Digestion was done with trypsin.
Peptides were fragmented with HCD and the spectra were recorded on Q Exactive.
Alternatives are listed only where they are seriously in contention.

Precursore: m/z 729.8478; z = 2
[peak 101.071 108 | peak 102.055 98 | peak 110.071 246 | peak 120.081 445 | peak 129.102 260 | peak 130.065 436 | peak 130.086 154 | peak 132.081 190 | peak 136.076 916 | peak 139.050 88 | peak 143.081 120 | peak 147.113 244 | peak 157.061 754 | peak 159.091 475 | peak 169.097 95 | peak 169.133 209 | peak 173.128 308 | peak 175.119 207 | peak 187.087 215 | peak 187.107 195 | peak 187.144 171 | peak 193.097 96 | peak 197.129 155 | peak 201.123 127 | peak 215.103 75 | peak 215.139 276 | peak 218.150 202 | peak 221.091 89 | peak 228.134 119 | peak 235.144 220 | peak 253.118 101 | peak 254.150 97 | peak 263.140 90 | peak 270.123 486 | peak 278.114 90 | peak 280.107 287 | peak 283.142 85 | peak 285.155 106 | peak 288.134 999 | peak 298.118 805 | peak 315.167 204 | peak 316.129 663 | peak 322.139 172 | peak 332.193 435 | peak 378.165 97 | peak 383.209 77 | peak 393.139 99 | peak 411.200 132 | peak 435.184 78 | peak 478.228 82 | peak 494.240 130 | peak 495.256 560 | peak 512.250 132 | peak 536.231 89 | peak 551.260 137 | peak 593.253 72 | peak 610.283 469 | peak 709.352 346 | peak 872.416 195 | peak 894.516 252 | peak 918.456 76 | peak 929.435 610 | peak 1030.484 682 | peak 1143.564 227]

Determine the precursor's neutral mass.
The neutral mass is 1457.681 Da, from (m/z − 1.00728) × 2.

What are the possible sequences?
EWLTGYVDYNAK (0.99)

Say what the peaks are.
| m/z | ion |
|---|---|
| 102.06 | a1 |
| 129.10 | y1-18 |
| 130.09 | y1-17 |
| 136.08 | Y immonium |
| 147.11 | y1 |
| 159.09 | W immonium |
| 187.11 | internal VD-28 |
| 187.14 | internal LT-28 |
| 193.10 | internal GY-28 |
| 197.13 | internal LT-18 |
| 201.12 | y2-17 |
| 215.10 | internal VD |
| 215.14 | internal LT |
| 218.15 | y2 |
| 221.09 | internal GY |
| 235.14 | internal YV-28 |
| 263.14 | internal YV |
| 278.11 | internal YN |
| 288.13 | a2 |
| 298.12 | b2-18 |
| 315.17 | y3-17 |
| 316.13 | b2 |
| 322.14 | internal TGY |
| 332.19 | y3 |
| 378.17 | internal YVD |
| 393.14 | internal DYN |
| 411.20 | b3-18 |
| 435.18 | internal GYVD |
| 478.23 | y4-17 |
| 495.26 | y4 |
| 512.25 | b4-18 |
| 593.25 | y5-17 |
| 610.28 | y5 |
| 709.35 | y6 |
| 872.42 | y7 |
| 929.44 | y8 |
| 1030.48 | y9 |
| 1143.56 | y10 |

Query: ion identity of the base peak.
The ion a2 gives the peak at m/z 288.134; it corresponds to the first 2 residues (EW), charge 1+, minus CO.

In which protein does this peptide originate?
H/ACA ribonucleoprotein complex subunit 4 (Nop60B, O44081), residues 409 to 420 (not unique: other genes encoding it, 1).

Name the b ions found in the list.
b2.